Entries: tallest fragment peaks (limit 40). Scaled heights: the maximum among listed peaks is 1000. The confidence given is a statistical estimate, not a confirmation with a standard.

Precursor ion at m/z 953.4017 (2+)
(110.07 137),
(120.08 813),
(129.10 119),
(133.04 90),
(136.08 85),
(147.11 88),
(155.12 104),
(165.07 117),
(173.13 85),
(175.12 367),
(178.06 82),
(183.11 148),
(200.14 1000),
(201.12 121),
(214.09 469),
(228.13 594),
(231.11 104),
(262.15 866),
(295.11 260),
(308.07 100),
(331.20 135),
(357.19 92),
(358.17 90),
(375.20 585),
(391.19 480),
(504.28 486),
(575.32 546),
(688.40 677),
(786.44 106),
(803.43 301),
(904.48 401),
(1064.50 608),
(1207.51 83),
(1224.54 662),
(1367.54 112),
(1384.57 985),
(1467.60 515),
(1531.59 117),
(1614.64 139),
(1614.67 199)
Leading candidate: NLFM(ox)C(cam)C(cam)C(cam)TDLALESR (very strong)
Chemical formula: C76H124N22O27S4
Calculated mass: 1904.7889 Da
Share of listed intensity explained: 84%
Backbone bonds with an ion: 13 of 14
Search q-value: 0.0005
Neutral mass: 1904.789 Da
Order not shown by the fragments: N1-L2
Fragment annotation:
a2 200.14
y11 1384.57
y2 262.15
immonium F 120.08
y6 688.40
y10 1224.54
y9 1064.50
b2 228.13
b3 375.20
y5 575.32
y12-CH4SO 1467.60
y4 504.28
y3 391.19
y8 904.48
y1 175.12
y7 803.43
int. FM(ox) 295.11
y13-CH4SO 1614.67
y12 1531.59
y11-NH3 1367.54
int. M(ox)C(cam) 308.07
b3-H2O 357.19
immonium C(cam) 133.04
b3-NH3 358.17
y10-NH3 1207.51

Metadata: Organisms in this study: Spodoptera frugiperda and Trichoplusia ni. Experimental condition: strain: Sf21; material: cells; extract: tryptic peptides, high pH reversed-phase prefractionated; method: MaxQuant Andromeda peak list, HCD FTMS. The enzyme used for digestion was trypsin. Peaks come from MaxQuant's processed lists, in which most multiply charged fragments are given as 1+.